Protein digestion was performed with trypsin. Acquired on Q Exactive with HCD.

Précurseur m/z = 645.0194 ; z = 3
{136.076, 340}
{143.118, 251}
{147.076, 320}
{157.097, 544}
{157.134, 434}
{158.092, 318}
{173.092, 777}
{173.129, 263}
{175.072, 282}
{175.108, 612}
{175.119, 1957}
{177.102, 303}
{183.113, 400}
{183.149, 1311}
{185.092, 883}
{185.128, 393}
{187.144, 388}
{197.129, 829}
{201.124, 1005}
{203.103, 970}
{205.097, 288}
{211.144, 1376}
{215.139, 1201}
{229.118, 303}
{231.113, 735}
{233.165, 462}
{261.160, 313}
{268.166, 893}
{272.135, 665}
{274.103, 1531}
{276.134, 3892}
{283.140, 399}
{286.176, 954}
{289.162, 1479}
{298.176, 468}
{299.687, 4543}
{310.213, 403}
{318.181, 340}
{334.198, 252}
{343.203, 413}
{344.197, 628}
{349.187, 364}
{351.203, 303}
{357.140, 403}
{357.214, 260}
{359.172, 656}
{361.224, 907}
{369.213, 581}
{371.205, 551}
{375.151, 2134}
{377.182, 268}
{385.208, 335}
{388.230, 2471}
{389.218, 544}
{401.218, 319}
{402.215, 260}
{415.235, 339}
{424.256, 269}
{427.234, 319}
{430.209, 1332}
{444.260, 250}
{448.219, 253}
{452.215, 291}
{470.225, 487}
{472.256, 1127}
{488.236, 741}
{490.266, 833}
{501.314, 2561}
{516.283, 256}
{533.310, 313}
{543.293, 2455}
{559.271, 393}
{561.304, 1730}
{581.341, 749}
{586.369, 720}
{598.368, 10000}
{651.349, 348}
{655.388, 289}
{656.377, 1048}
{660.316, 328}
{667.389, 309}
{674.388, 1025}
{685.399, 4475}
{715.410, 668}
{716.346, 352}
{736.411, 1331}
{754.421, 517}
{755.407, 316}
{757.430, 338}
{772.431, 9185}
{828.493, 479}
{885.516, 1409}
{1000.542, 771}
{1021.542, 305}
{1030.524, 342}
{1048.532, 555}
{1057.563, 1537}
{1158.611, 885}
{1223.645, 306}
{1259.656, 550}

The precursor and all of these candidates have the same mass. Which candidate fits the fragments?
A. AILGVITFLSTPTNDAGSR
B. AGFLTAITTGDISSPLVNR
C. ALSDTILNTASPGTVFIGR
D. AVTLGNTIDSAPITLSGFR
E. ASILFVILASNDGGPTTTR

B

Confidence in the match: 99%
Identified fragments:
175.119  y1
289.162  y2
388.230  y3
501.314  y4
598.368  y5
299.687  y5²⁺
685.399  y6
343.203  y6²⁺
772.431  y7
885.516  y8
1000.542  y9
1057.563  y10
1158.611  y11
1259.656  y12
276.134  b3
389.218  b4
490.266  b5
561.304  b6
674.388  b7
1048.532  b11
158.092  y1-NH3
272.135  y2-NH3
581.341  y5-NH3
667.389  y6-H2O
334.198  y6-H2O²⁺
754.421  y7-H2O
755.407  y7-NH3
371.205  b4-H2O
472.256  b5-H2O
543.293  b6-H2O
656.377  b7-H2O
757.430  b8-H2O
1030.524  b11-H2O
361.224  a4
533.310  a6
147.076  int SS-CO
157.097  int SP-CO
157.134  int AI-CO
173.092  int TA
173.129  int IS-CO
175.072  int SS
175.108  int TT-CO
177.102  int GF-CO
183.113  int IS-H2O
183.149  int PL-CO
185.092  int SP
185.128  int AI
187.144  int LT-CO
197.129  int LT-H2O
201.124  int IS
203.103  int TT
205.097  int GF
211.144  int PL
215.139  int LT
229.118  int DI
233.165  int FL-CO
261.160  int FL
268.166  int LTA-H2O
274.103  int TGD
286.176  int LTA
298.176  int SPL
310.213  int PLV
318.181  int GFL
375.151  int TTGD
385.208  int ISSP
424.256  int PLVN
Looks chimeric with: KDITEEFQILEGGLLAR (3+, m/z 644.69): b3 357.214, y6 586.369, y7 715.410, b6 716.346, y8 828.493